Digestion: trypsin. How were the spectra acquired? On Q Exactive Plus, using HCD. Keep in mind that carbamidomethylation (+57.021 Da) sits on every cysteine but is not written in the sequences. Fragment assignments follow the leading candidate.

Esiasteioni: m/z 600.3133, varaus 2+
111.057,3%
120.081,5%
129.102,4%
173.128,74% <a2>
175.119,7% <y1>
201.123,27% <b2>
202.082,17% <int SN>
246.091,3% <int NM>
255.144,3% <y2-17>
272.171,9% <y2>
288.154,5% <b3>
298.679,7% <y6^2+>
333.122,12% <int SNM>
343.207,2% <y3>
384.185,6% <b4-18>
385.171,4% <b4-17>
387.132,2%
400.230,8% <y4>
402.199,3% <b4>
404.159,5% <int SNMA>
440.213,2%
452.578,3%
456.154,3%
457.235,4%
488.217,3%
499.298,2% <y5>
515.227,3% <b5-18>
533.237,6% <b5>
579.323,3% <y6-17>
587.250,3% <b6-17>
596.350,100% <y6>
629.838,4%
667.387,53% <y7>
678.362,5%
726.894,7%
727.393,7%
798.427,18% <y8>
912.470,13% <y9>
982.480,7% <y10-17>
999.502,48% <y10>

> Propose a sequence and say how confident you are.
1. SISNMAPVGAPR, probability 99%

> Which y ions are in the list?
y1, y2, y3, y4, y5, y6, y7, y8, y9 and y10.

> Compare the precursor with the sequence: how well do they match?
Calc. m/z 600.3137, error -0.7 ppm.